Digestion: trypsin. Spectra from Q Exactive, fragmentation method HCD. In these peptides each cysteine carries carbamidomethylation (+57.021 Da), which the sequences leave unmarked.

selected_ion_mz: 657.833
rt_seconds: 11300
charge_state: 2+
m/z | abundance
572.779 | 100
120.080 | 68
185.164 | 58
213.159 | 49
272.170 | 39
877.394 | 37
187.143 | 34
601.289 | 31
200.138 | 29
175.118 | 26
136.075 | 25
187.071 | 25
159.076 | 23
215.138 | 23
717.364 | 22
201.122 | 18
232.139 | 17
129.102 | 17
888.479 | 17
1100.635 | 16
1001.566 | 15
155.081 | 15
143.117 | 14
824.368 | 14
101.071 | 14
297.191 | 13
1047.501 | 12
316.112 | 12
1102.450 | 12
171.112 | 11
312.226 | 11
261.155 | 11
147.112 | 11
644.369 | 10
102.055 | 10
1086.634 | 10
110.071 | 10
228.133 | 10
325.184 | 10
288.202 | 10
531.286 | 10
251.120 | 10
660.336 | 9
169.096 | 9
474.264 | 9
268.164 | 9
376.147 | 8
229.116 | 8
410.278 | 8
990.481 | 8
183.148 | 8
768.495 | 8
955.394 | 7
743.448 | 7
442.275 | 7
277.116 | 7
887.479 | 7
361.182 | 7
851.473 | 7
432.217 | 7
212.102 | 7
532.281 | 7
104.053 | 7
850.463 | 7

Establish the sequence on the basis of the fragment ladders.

From precursor m/z 657.833 and charge 2+, the neutral mass comes to 1313.651 Da.

Series: y; read from: C-terminus; start: water plus a proton (19.018):
y1 175.118: +156.100 = R
y2 232.139: +57.021 = G
y3 361.182: +129.043 = E
y4 474.264: +113.082 = L/I
y6 717.364: +243.100 = possibly D + Q, or E + N, or G + W
y7 877.394: +160.030 = C(+57.02)
y8 990.481: +113.087 = L/I
y9 1047.501: +57.020 = G
What remains between the final y ion and the whole peptide (MH+)? 267.16 = a gap, not read here

Starting from a proton (1.007), the b series reads from the N-terminus:
b2 171.112: +170.105 = possibly A + V, or G + L/I
b3 268.164: +97.052 = P
b4 325.184: +57.020 = G

That gives [gap 170.105]PGLC[gap 243.100]LEGR; these steps do not settle the rest. Read L as L or I.

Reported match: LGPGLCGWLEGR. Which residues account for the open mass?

170.105 Da is LG, whose residues add up to 170.106.
243.100 Da is GW, whose residues add up to 243.101.
Total: 1313.655 Da calculated, 1313.651 Da from the precursor.

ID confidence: 99%
Fragment matches: y1+ (175.118), y2+ (232.139), y3+ (361.182), y4+ (474.264), y6+ (717.364), y7+ (877.394), y8+ (990.481), y9+ (1047.501), y10++ (572.779), y11++ (601.289), b2+ (171.112), b3+ (268.164), b4+ (325.184), a2+ (143.117), a4+ (297.191), GPG internal (212.102), imm. E (102.055)